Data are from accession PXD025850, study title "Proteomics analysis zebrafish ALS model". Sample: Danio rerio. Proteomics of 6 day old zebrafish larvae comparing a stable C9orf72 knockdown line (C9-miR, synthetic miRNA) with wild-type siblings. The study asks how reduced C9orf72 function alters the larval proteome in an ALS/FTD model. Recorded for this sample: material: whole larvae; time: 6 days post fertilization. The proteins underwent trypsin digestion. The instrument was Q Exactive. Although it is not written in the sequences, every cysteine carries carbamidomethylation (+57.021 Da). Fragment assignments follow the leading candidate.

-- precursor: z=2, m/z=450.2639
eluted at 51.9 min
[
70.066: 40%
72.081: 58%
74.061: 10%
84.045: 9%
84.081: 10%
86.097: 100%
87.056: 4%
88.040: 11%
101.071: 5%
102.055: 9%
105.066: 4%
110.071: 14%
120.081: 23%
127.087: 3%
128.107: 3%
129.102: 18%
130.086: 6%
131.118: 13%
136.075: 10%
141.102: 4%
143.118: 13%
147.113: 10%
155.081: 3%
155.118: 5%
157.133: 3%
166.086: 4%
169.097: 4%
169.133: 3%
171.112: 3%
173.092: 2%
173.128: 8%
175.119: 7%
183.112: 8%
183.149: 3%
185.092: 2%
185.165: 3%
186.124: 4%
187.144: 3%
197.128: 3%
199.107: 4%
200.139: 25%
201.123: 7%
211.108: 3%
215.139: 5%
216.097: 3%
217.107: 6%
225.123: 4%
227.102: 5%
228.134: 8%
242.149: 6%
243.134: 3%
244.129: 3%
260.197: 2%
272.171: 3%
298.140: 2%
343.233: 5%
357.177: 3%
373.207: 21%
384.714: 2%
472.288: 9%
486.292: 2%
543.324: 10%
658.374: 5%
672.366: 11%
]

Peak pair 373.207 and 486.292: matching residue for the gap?
The residue matching the gap of 113.085 is leucine or isoleucine (L/I), residue mass 113.084.

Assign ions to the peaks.
147.113 y1 +K | 373.207 y3 +PE | 486.292 y4 +L | 658.374 y6 +AT | 242.149 b2 +LQ | 129.102 y1-H2O | 130.086 y1-NH3 | 384.714 y7-H2O^2 | 225.123 b2-NH3 | 70.066 immonium P | 74.061 immonium T | 84.045 immonium E-H2O | 84.081 immonium K-NH3 | 86.097 immonium L/I | 101.071 immonium Q | 102.055 immonium E

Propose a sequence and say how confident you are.
LQATLPEK
How sure: 0.95

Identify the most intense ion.
m/z: 86.097 | Ion: immonium L/I | Description: the immonium ion of leucine or isoleucine

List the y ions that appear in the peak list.
y1, y3, y4 and y6.